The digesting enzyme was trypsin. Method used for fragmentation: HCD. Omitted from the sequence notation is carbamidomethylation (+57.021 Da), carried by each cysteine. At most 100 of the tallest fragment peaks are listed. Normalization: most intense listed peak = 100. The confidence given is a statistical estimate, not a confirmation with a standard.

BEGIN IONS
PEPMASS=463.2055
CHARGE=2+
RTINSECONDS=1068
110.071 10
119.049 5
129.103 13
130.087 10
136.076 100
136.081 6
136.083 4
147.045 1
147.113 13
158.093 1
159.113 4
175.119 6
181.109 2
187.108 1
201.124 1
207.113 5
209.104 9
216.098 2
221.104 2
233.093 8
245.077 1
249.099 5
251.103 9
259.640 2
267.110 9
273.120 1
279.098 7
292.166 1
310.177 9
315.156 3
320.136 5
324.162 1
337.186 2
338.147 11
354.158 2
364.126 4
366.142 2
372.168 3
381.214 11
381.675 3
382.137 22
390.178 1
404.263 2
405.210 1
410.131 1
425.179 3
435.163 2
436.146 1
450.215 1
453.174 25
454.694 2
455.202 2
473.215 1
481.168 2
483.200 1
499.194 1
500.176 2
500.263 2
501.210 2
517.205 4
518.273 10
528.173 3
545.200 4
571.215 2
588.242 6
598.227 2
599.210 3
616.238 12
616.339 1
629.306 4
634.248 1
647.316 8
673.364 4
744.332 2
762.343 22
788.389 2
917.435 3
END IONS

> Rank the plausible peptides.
{"YDEHAYK": 0.99}

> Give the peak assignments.
- 110.071: imm(H)
- 129.103: y1-H2O
- 130.087: y1-NH3
- 136.076: imm(Y)
- 147.113: y1
- 181.109: int. HA-CO
- 209.104: int. HA
- 245.077: int. DE
- 249.099: int. EH-H2O
- 251.103: a2
- 259.640: y4^2
- 267.110: int. EH
- 279.098: b2
- 292.166: y2-H2O
- 310.177: y2
- 315.156: y5-H2O^2
- 320.136: int. EHA-H2O
- 324.162: y5^2
- 338.147: int. EHA
- 364.126: int. DEH-H2O
- 372.168: int. HAY
- 381.214: y3
- 381.675: y6^2
- 382.137: int. DEH
- 453.174: int. DEHA
- 454.694: precursor-NH3^2
- 500.263: y4-H2O
- 501.210: int. EHAY
- 517.205: a4
- 518.273: y4
- 545.200: b4
- 588.242: a5
- 598.227: b5-H2O
- 616.238: b5
- 629.306: y5-H2O
- 647.316: y5
- 744.332: y6-H2O
- 762.343: y6

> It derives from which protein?
Gamma-butyrobetaine dioxygenase (BBOX1, O75936), residues 133 to 139.

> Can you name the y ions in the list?
y1, y2, y3, y4, y5 and y6.